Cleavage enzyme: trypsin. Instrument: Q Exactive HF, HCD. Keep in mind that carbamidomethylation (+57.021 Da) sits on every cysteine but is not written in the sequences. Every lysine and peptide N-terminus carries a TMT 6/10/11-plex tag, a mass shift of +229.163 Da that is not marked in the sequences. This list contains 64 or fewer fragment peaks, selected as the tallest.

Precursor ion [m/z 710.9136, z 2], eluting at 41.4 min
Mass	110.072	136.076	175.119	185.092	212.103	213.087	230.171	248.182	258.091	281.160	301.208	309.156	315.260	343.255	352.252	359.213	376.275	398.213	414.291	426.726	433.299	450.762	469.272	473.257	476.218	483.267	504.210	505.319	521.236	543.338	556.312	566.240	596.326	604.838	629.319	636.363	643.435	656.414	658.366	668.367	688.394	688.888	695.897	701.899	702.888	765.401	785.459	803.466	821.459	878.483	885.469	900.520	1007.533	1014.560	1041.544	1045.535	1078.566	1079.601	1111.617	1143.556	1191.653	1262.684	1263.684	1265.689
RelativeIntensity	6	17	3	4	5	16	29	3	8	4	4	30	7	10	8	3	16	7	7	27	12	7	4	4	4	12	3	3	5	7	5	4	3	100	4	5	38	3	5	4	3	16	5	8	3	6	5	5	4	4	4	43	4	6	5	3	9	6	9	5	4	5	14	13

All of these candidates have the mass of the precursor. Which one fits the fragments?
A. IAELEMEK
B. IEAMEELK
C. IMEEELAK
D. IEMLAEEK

Best fit: A
The number of matched b and y ions is 13 for A, 6 for B, 4 for C and 5 for D.

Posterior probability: 99%
Ion assignments: 230.171 is cleaved tag | 315.260 is a1 | 343.255 is b1 | 376.275 is y1 | 414.291 is b2 | 505.319 is y2 | 543.338 is b3 | 636.363 is y3 | 656.414 is b4 | 701.899 is precursor-H2O 2+ | 765.401 is y4 | 785.459 is b5 | 878.483 is y5 | 1007.533 is y6 | 1045.535 is b7 | 1078.566 is y7